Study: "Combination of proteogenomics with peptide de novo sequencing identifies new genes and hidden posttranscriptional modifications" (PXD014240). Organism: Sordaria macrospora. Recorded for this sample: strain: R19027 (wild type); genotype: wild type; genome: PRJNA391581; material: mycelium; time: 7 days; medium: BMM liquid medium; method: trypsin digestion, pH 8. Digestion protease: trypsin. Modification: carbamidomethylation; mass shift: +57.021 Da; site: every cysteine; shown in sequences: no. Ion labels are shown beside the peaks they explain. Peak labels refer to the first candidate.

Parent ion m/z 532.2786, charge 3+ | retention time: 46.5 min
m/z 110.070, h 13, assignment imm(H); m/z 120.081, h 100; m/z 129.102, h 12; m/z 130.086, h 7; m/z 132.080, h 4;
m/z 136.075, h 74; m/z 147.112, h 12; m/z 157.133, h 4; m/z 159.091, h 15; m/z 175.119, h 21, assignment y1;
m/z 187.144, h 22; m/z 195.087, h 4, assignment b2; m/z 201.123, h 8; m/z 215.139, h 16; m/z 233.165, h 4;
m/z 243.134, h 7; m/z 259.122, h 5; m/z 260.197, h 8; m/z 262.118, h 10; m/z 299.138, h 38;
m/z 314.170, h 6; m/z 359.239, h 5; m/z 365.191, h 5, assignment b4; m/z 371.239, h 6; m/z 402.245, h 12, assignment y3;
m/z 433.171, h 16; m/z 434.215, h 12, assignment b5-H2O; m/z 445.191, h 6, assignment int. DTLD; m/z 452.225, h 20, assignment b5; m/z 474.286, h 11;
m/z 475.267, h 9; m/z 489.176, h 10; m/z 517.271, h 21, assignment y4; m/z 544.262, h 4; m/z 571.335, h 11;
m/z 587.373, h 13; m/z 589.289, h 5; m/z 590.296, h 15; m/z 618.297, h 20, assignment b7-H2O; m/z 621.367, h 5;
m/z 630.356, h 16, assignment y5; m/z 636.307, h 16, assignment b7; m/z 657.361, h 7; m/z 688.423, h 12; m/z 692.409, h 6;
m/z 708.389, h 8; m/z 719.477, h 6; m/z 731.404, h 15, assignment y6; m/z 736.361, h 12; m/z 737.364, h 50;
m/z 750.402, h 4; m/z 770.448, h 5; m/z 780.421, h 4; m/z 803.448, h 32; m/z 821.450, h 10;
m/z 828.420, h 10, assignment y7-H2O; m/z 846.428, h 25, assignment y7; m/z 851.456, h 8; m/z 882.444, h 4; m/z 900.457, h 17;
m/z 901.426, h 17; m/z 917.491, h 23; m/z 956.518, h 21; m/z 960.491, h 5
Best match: HGGLSPSIDTLDNIR
ID confidence: very high, 99%
Runners-up: nothing close
Formula: C67H111N21O24
Error: +1.8 ppm
Share of listed intensity explained: 23%
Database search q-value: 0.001
Source protein: Serine/threonine-protein phosphatase (SMACR_04756, A0A8S9A0V7)
Measured neutral mass: 1593.814 Da
Cleavage: one end was not made by the enzyme
Residues whose order the peaks leave open: H1-G2, G3-L4, P6-S7, N13-I14